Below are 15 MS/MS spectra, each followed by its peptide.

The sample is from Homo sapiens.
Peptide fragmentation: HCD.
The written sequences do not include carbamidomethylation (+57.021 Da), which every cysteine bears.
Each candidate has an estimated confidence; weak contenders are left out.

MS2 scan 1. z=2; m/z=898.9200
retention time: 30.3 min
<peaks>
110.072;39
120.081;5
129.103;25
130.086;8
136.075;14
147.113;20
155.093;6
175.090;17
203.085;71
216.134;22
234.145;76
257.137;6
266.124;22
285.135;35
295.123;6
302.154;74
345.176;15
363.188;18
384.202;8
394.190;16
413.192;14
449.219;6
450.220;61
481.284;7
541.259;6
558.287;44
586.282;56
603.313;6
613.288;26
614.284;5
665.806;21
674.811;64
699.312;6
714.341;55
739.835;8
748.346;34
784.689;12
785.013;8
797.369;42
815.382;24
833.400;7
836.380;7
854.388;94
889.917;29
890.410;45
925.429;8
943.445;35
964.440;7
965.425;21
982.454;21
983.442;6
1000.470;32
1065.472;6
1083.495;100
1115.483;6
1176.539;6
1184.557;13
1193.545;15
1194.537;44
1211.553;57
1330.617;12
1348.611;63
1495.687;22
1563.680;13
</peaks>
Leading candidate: MAVFHQTQGPSYSESK (confident)
Mods: none
Elemental formula: C78H117N21O26S
Calculated mass: 1795.8199 Da
Precursor error: +3.1 ppm
Matched intensity: 94%
Order taken from the database: P10-S11
What each peak is:
- 147.113: y1
- 234.145: y2
- 363.188: y3
- 450.220: y4
- 613.288: y5
- 797.369: y7
- 854.388: y8
- 982.454: y9
- 1083.495: y10
- 1211.553: y11
- 1348.611: y12
- 674.811: y12++
- 1495.687: y13
- 748.346: y13++
- 833.400: y15++
- 203.085: b2
- 302.154: b3
- 449.219: b4
- 586.282: b5
- 714.341: b6
- 815.382: b7
- 943.445: b8
- 1000.470: b9
- 1184.557: b11
- 1563.680: b14
- 129.103: y1-H2O
- 130.086: y1-NH3
- 216.134: y2-H2O
- 345.176: y3-H2O
- 836.380: y8-H2O
- 964.440: y9-H2O
- 965.425: y9-NH3
- 1193.545: y11-H2O
- 1194.537: y11-NH3
- 1330.617: y12-H2O
- 739.835: y13-NH3++
- 925.429: b8-H2O
- 983.442: b9-NH3
- 665.806: b12-NH3++
- 175.090: a2
- 558.287: a5
- 889.917: precursor-H2O++
- 890.410: precursor-NH3++
- 266.124: int(HQ)
- 285.135: int(FH)
- 384.202: int(VFH)
- 413.192: int(FHQ)
- 110.072: imm. H
- 120.081: imm. F
- 136.075: imm. Y

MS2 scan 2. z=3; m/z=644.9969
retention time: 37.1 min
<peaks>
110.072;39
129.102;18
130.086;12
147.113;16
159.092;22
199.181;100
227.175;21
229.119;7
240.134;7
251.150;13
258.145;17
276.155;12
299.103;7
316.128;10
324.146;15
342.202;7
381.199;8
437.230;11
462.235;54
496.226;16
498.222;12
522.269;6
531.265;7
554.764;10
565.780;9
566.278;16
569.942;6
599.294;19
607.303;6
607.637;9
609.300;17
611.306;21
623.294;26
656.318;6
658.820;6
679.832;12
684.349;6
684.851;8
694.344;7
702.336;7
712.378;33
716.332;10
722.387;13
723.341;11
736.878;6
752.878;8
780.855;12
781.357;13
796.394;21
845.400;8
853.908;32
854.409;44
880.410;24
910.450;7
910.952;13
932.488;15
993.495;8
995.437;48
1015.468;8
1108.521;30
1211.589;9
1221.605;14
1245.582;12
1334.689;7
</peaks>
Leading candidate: LLDSHRPVGMDIHWEK (confident)
Mods: none
Elemental formula: C86H133N25O24S
Calculated mass: 1931.9676 Da
Precursor error: +0.7 ppm
Matched intensity: 66%
Order taken from the database: P7-V8, G9-D11
What each peak is:
- 147.113: y1
- 276.155: y2
- 462.235: y3
- 599.294: y4
- 712.378: y5
- 1015.468: y8
- 1211.589: y10
- 684.349: y11++
- 752.878: y12++
- 796.394: y13++
- 531.265: y13+++
- 853.908: y14++
- 910.450: y15++
- 607.303: y15+++
- 227.175: b2
- 342.202: b3
- 1221.605: b11
- 611.306: b11++
- 1334.689: b12
- 129.102: y1-H2O
- 130.086: y1-NH3
- 258.145: y2-H2O
- 845.400: y14-NH3++
- 199.181: a2
- 229.119: int(LD)
- 251.150: int(IH)
- 316.128: int(WE)
- 324.146: int(HW)
- 381.199: int(SHR)
- 437.230: int(IHW)
- 496.226: int(DSHR)
- 110.072: imm. H
- 159.092: imm. W
- 607.637: y15+++ isotope
- 684.851: y11++ isotope
- 854.409: y14++ isotope
- 910.952: y15++ isotope

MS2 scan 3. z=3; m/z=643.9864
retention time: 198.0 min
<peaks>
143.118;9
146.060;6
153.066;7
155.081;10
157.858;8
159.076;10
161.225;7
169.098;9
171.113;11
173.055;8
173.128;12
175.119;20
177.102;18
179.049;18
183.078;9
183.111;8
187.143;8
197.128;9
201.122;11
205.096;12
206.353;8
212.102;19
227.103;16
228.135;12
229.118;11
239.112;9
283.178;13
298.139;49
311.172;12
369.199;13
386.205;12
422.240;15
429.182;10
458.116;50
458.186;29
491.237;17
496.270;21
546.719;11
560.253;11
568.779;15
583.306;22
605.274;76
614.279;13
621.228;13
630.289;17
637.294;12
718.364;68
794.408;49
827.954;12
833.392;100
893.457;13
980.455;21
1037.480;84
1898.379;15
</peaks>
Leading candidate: PEAVVSPGGVGFDINCGVR (confident)
Mods: only the fixed ones
Elemental formula: C83H132N24O27S
Calculated mass: 1928.9414 Da
Precursor error: -2.1 ppm
Matched intensity: 65%
Order taken from the database: P1-E2, P7-G9, C16-V18
What each peak is:
- 175.119: y1
- 491.237: y4
- 605.274: y5
- 718.364: y6
- 833.392: y7
- 980.455: y8
- 1037.480: y9
- 568.779: y10++
- 227.103: b2
- 298.139: b3
- 496.270: b5
- 583.306: b6
- 794.408: b9
- 893.457: b10
- 143.118: int(AV-CO)
- 155.081: int(PG)
- 171.113: int(AV)
- 177.102: int(GF-CO)
- 201.122: int(DI-CO)
- 205.096: int(GF)
- 212.102: int(PGG)
- 228.135: int(IN)
- 229.118: int(DI)
- 311.172: int(PGGV)

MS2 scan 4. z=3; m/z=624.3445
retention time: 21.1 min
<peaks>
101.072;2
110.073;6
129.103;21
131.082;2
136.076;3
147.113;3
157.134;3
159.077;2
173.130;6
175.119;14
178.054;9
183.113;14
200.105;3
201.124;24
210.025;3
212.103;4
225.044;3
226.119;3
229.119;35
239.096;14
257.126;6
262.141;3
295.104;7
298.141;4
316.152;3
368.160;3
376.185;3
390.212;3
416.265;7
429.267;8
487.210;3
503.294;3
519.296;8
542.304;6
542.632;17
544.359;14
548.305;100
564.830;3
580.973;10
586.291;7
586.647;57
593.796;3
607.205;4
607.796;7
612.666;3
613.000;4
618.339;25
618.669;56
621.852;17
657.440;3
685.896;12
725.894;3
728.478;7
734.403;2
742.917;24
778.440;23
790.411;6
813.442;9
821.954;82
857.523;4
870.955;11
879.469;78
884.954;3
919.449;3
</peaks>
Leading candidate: IDSANKNRDEAIKQLR (confident)
Mods: none
Elemental formula: C77H135N27O27
Calculated mass: 1870.0021 Da
Precursor error: +5.1 ppm
Matched intensity: 77%
Order taken from the database: R8-D9, Q14-L15
What each peak is:
- 175.119: y1
- 416.265: y3
- 544.359: y4
- 657.440: y5
- 728.478: y6
- 857.523: y7
- 429.267: y7++
- 564.830: y9++
- 621.852: y10++
- 685.896: y11++
- 742.917: y12++
- 778.440: y13++
- 519.296: y13+++
- 821.954: y14++
- 548.305: y14+++
- 879.469: y15++
- 586.647: y15+++
- 229.119: b2
- 316.152: b3
- 607.796: b11++
- 734.403: y12-NH3++
- 813.442: y14-NH3++
- 870.955: y15-NH3++
- 298.141: b3-H2O
- 201.124: a2
- 618.339: precursor-H2O+++
- 618.669: precursor-NH3+++
- 131.082: int(SA-CO)
- 159.077: int(SA)
- 101.072: imm. Q

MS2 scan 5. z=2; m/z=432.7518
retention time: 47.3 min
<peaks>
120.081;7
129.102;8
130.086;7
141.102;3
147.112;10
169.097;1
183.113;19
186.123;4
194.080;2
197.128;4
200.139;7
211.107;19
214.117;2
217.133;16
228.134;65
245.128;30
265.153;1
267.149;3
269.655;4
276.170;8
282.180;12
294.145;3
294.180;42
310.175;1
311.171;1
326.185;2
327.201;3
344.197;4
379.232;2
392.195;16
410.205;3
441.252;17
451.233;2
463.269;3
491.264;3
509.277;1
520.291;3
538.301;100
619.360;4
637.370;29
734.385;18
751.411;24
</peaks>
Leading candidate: LNVPFFK (confident)
Mods: none
Elemental formula: C44H65N9O9
Calculated mass: 863.4905 Da
Precursor error: -1.7 ppm
Matched intensity: 88%
Order taken from the database: none
What each peak is:
- 147.112: y1
- 294.180: y2
- 441.252: y3
- 538.301: y4
- 269.655: y4++
- 637.370: y5
- 751.411: y6
- 228.134: b2
- 327.201: b3
- 129.102: y1-H2O
- 130.086: y1-NH3
- 276.170: y2-H2O
- 520.291: y4-H2O
- 734.385: y6-NH3
- 211.107: b2-NH3
- 310.175: b3-NH3
- 200.139: a2
- 186.123: int(NV-CO)
- 197.128: int(VP)
- 214.117: int(NV)
- 217.133: int(PF-CO)
- 245.128: int(PF)
- 311.171: int(NVP)
- 344.197: int(VPF)
- 392.195: int(PFF)
- 491.264: int(VPFF)
- 120.081: imm. F

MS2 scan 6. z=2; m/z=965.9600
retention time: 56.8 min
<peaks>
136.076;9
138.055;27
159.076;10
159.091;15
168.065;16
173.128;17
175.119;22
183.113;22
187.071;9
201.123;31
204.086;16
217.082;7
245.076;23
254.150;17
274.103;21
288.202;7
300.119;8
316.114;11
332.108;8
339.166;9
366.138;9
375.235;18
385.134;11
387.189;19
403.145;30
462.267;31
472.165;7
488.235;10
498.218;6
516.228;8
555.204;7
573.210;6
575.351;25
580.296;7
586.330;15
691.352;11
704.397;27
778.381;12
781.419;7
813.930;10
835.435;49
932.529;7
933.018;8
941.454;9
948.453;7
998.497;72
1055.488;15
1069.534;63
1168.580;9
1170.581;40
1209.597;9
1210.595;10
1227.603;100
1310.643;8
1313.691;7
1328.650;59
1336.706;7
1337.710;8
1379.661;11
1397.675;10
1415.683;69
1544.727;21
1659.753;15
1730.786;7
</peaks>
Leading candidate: (ac)-TRDTSASTAYMELSSLR (confident)
Mods: acetylation on the N-terminus
Elemental formula: C79H131N23O31S
Calculated mass: 1929.9102 Da
Precursor error: -2.5 ppm
Matched intensity: 49%
Order taken from the database: T1-T4, A6-S7
What each peak is:
- 175.119: y1
- 288.202: y2
- 375.235: y3
- 462.267: y4
- 575.351: y5
- 704.397: y6
- 835.435: y7
- 998.497: y8
- 1069.534: y9
- 1170.581: y10
- 1328.650: y12
- 1415.683: y13
- 1310.643: y12-H2O
- 1397.675: y13-H2O
- 159.076: int(SA)
- 173.128: int(LS-CO)
- 183.113: int(LS-H2O)
- 201.123: int(LS)
- 217.082: int(DT)
- 136.076: imm. Y

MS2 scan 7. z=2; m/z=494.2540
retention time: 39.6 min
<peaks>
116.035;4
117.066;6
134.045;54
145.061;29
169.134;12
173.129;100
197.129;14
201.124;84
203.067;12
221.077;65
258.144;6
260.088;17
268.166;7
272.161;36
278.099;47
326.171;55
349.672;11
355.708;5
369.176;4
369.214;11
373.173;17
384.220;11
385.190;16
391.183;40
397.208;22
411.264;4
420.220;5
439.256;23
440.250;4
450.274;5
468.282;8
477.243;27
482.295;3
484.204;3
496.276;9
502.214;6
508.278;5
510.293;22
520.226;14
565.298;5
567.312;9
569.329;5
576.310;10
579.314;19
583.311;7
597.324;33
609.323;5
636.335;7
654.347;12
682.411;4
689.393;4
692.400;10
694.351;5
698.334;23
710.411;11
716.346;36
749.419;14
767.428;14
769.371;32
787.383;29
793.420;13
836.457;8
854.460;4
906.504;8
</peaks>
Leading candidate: SIAPVEIGSD (confident)
Mods: none
Elemental formula: C42H70N10O17
Calculated mass: 986.4920 Da
Precursor error: +1.4 ppm
Matched intensity: 83%
Order taken from the database: S1-I2
What each peak is:
- 134.045: y1
- 221.077: y2
- 278.099: y3
- 391.183: y4
- 520.226: y5
- 716.346: y7
- 787.383: y8
- 201.124: b2
- 272.161: b3
- 369.214: b4
- 468.282: b5
- 597.324: b6
- 710.411: b7
- 767.428: b8
- 854.460: b9
- 116.035: y1-H2O
- 203.067: y2-H2O
- 260.088: y3-H2O
- 373.173: y4-H2O
- 502.214: y5-H2O
- 698.334: y7-H2O
- 769.371: y8-H2O
- 450.274: b5-H2O
- 579.314: b6-H2O
- 692.400: b7-H2O
- 749.419: b8-H2O
- 836.457: b9-H2O
- 173.129: a2
- 569.329: a6
- 682.411: a7
- 117.066: int(GS-CO)
- 145.061: int(GS)
- 169.134: int(PV-CO)
- 197.129: int(PV)
- 258.144: int(IGS)
- 268.166: int(APV)
- 326.171: int(PVE)
- 397.208: int(APVE)
- 439.256: int(PVEI)
- 496.276: int(PVEIG)
- 583.311: int(PVEIGS)

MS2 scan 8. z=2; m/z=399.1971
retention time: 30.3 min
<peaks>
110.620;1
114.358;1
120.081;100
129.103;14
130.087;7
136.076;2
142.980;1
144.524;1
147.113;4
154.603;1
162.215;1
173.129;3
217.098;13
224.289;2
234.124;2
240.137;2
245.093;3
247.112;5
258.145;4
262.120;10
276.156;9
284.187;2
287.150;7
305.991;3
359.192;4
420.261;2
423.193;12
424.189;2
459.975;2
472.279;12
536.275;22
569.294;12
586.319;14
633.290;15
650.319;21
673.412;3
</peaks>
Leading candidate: FNLM(ox)EK (confident)
Mods: oxidation on M4
Elemental formula: C35H56N8O11S
Calculated mass: 796.3789 Da
Precursor error: +0.9 ppm
Matched intensity: 79%
Order taken from the database: none
What each peak is:
- 147.113: y1
- 276.156: y2
- 423.193: y3
- 536.275: y4
- 650.319: y5
- 262.120: b2
- 129.103: y1-H2O
- 130.087: y1-NH3
- 258.145: y2-H2O
- 359.192: y3-CH4SO
- 472.279: y4-CH4SO
- 586.319: y5-CH4SO
- 633.290: y5-NH3
- 245.093: b2-NH3
- 234.124: a2
- 120.081: imm. F

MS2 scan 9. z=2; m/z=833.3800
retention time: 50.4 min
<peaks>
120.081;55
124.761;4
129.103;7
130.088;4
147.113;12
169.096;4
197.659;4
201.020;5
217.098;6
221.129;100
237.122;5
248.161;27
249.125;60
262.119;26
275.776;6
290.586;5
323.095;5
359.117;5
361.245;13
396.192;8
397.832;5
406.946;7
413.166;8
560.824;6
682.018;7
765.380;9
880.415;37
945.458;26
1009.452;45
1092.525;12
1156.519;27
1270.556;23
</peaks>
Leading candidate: TFFNFEDM(ox)QEITK (confident)
Mods: oxidation on M8
Elemental formula: C75H108N16O25S
Calculated mass: 1664.7392 Da
Precursor error: +3.7 ppm
Matched intensity: 86%
Order taken from the database: T1-F2, M8-E10
What each peak is:
- 147.113: y1
- 248.161: y2
- 361.245: y3
- 765.380: y6
- 880.415: y7
- 1009.452: y8
- 1156.519: y9
- 1270.556: y10
- 249.125: b2
- 396.192: b3
- 129.103: y1-H2O
- 130.088: y1-NH3
- 945.458: y8-CH4SO
- 1092.525: y9-CH4SO
- 221.129: a2
- 262.119: int(FN)
- 120.081: imm. F

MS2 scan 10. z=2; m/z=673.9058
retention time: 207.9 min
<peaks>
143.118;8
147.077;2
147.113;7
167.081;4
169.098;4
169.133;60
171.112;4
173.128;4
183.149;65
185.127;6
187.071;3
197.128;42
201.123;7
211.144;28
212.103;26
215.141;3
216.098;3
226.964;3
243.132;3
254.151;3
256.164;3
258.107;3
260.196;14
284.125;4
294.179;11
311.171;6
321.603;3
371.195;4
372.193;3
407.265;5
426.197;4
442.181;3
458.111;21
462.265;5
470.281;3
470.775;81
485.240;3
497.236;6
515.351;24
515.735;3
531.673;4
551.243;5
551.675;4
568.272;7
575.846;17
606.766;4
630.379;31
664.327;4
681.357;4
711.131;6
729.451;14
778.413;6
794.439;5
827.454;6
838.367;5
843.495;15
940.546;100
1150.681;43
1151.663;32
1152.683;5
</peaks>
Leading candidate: PVPLPNVN(deam)AAILK (confident)
Mods: deamidation on N8
Elemental formula: C63H107N15O17
Calculated mass: 1345.7969 Da
Precursor error: +0.1 ppm
Matched intensity: 78%
Order taken from the database: P1-V2, A9-I11
What each peak is:
- 147.113: y1
- 260.196: y2
- 515.351: y5
- 630.379: y6
- 729.451: y7
- 843.495: y8
- 940.546: y9
- 470.775: y9++
- 1150.681: y11
- 575.846: y11++
- 197.128: b2
- 294.179: b3
- 407.265: b4
- 462.265: y9-NH3++
- 169.133: a2
- 183.149: int(PL-CO)
- 185.127: int(AI)
- 187.071: int(N(deam)A)
- 211.144: int(PL)
- 212.103: int(PN)
- 256.164: int(AAI)
- 258.107: int(N(deam)AA)
- 311.171: int(PNV)
- 371.195: int(N(deam)AAI)
- 426.197: int(PNVN(deam))
- 497.236: int(PNVN(deam)A)
- 568.272: int(PNVN(deam)AA)

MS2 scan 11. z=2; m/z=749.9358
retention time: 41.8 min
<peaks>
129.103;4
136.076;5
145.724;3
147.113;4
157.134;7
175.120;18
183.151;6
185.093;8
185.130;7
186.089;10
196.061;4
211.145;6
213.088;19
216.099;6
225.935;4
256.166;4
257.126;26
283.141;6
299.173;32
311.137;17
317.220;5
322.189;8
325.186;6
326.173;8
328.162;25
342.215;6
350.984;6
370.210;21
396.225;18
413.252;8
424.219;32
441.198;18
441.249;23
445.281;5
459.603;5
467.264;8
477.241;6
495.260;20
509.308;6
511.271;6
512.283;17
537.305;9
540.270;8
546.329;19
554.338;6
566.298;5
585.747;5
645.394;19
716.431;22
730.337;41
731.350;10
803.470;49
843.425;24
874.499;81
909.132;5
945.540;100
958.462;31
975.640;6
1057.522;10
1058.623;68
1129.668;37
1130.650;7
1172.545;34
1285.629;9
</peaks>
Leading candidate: IANAALAASAVTQVAK (confident)
Mods: none
Elemental formula: C65H115N19O21
Calculated mass: 1497.8515 Da
Precursor error: +3.7 ppm
Matched intensity: 59%
Order taken from the database: I1-A2, V14-A15
What each peak is:
- 147.113: y1
- 317.220: y3
- 445.281: y4
- 546.329: y5
- 645.394: y6
- 716.431: y7
- 803.470: y8
- 874.499: y9
- 945.540: y10
- 1058.623: y11
- 1129.668: y12
- 185.130: b2
- 299.173: b3
- 370.210: b4
- 441.249: b5
- 554.338: b6
- 129.103: y1-H2O
- 424.219: b5-NH3
- 537.305: b6-NH3
- 157.134: a2
- 342.215: a4
- 413.252: a5
- 186.089: int(AN)
- 256.166: int(AAL)
- 257.126: int(ANA)
- 328.162: int(ANAA)

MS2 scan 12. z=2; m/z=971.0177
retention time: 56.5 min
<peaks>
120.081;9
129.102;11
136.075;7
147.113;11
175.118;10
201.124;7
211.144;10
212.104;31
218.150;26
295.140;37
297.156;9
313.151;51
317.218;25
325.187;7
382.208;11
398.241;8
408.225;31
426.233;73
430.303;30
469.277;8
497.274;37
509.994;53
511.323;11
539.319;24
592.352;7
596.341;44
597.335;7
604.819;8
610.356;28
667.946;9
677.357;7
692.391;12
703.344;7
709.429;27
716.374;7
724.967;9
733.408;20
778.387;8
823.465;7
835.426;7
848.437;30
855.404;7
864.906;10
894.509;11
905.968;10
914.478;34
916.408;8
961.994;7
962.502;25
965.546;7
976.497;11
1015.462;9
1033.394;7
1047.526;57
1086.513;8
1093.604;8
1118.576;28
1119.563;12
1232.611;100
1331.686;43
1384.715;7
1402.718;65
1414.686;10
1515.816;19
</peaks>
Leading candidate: IPNTLAVNAAQDSTDLVAK (confident)
Mods: none
Elemental formula: C83H141N23O30
Calculated mass: 1940.0215 Da
Precursor error: -0.3 ppm
Matched intensity: 81%
Order taken from the database: S13-D15
What each peak is:
- 147.113: y1
- 218.150: y2
- 317.218: y3
- 430.303: y4
- 733.408: y7
- 848.437: y8
- 976.497: y9
- 1047.526: y10
- 1118.576: y11
- 1232.611: y12
- 1331.686: y13
- 1402.718: y14
- 1515.816: y15
- 914.478: y18++
- 211.144: b2
- 325.187: b3
- 426.233: b4
- 539.319: b5
- 610.356: b6
- 709.429: b7
- 823.465: b8
- 894.509: b9
- 965.546: b10
- 1093.604: b11
- 129.102: y1-H2O
- 201.124: y2-NH3
- 716.374: y7-NH3
- 1384.715: y14-H2O
- 905.968: y18-NH3++
- 408.225: b4-H2O
- 592.352: b6-H2O
- 692.391: b7-NH3
- 398.241: a4
- 511.323: a5
- 962.502: precursor-NH3++
- 212.104: int(PN)
- 295.140: int(PNT-H2O)
- 313.151: int(PNT)
- 497.274: int(PNTLA)
- 596.341: int(PNTLAV)

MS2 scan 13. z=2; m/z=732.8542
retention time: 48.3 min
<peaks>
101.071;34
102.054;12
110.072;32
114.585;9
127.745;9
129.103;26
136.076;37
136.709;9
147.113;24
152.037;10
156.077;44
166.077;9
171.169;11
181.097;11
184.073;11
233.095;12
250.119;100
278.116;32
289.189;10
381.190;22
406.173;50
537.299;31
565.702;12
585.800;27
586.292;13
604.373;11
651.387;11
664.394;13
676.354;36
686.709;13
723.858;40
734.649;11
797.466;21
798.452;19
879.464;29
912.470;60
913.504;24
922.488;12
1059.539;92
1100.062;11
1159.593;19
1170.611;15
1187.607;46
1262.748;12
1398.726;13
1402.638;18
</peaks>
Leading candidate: NYQFDFLRPQH (confident)
Mods: none
Elemental formula: C68H93N19O18
Calculated mass: 1463.6946 Da
Precursor error: -0.5 ppm
Matched intensity: 55%
Order taken from the database: N1-Y2, D5-L7, P9-Q10
What each peak is:
- 156.077: y1
- 381.190: y3
- 537.299: y4
- 912.470: y7
- 1059.539: y8
- 1187.607: y9
- 278.116: b2
- 406.173: b3
- 250.119: a2
- 723.858: precursor-H2O++
- 101.071: imm. Q
- 110.072: imm. H
- 136.076: imm. Y

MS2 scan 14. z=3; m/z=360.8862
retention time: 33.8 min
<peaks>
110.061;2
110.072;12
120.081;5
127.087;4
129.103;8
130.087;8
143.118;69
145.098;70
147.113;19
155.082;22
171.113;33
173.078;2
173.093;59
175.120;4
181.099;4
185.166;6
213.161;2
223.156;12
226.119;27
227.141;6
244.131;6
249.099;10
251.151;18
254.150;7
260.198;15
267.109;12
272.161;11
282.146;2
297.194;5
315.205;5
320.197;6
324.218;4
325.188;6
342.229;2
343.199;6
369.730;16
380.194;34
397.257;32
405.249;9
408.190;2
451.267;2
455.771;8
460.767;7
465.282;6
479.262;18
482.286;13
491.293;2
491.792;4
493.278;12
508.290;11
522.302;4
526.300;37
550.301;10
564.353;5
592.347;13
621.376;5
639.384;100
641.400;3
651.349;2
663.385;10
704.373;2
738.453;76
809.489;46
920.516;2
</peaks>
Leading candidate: VATAVLEHIK (confident)
Mods: none
Elemental formula: C49H85N13O14
Calculated mass: 1079.6339 Da
Precursor error: +2.7 ppm
Matched intensity: 88%
Order taken from the database: none
What each peak is:
- 147.113: y1
- 260.198: y2
- 397.257: y3
- 526.300: y4
- 639.384: y5
- 320.197: y5++
- 738.453: y6
- 369.730: y6++
- 809.489: y7
- 405.249: y7++
- 455.771: y8++
- 491.293: y9++
- 171.113: b2
- 272.161: b3
- 343.199: b4
- 129.103: y1-H2O
- 130.087: y1-NH3
- 508.290: y4-H2O
- 621.376: y5-H2O
- 482.286: y9-H2O++
- 254.150: b3-H2O
- 325.188: b4-H2O
- 143.118: a2
- 315.205: a4
- 145.098: int(AT-CO)
- 155.082: int(AT-H2O)
- 173.093: int(AT)
- 185.166: int(VL-CO)
- 213.161: int(VL)
- 223.156: int(HI-CO)
- 226.119: int(ATA-H2O)
- 244.131: int(ATA)
- 249.099: int(EH-H2O)
- 251.151: int(HI)
- 267.109: int(EH)
- 380.194: int(LEH)
- 479.262: int(VLEH)
- 493.278: int(LEHI)
- 110.072: imm. H

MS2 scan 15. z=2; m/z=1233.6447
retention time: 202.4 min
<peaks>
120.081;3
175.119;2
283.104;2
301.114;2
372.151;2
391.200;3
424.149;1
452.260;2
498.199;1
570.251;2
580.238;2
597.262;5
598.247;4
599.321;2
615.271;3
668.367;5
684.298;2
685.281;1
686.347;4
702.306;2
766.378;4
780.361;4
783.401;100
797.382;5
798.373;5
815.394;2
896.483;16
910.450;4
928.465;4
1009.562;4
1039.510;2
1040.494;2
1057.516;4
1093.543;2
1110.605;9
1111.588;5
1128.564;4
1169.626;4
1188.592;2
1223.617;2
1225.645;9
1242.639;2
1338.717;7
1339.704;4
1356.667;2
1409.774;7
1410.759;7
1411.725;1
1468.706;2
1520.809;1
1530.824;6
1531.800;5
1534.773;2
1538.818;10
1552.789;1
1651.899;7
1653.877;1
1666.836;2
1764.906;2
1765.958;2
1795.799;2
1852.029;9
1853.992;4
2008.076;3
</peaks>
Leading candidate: EGNASGVSLLEALDTILPPTRPTD (confident)
Mods: none
Elemental formula: C106H176N28O39
Calculated mass: 2465.2649 Da
Precursor error: +4.0 ppm
Matched intensity: 77%
Order taken from the database: E1-N3, G6-V7, P19-D24
What each peak is:
- 686.347: y6
- 783.401: y7
- 896.483: y8
- 1009.562: y9
- 1110.605: y10
- 1225.645: y11
- 1338.717: y12
- 1409.774: y13
- 1538.818: y14
- 1651.899: y15
- 1852.029: y17
- 2008.076: y19
- 301.114: b3
- 372.151: b4
- 615.271: b7
- 702.306: b8
- 815.394: b9
- 928.465: b10
- 1057.516: b11
- 1128.564: b12
- 1356.667: b14
- 766.378: y7-NH3
- 1520.809: y14-H2O
- 283.104: b3-H2O
- 498.199: b6-H2O
- 597.262: b7-H2O
- 598.247: b7-NH3
- 684.298: b8-H2O
- 685.281: b8-NH3
- 797.382: b9-H2O
- 798.373: b9-NH3
- 910.450: b10-H2O
- 1039.510: b11-H2O
- 1040.494: b11-NH3
- 1223.617: b13-H2O
- 1552.789: b16-H2O
- 1666.836: b17-NH3
- 452.260: int(PPTR)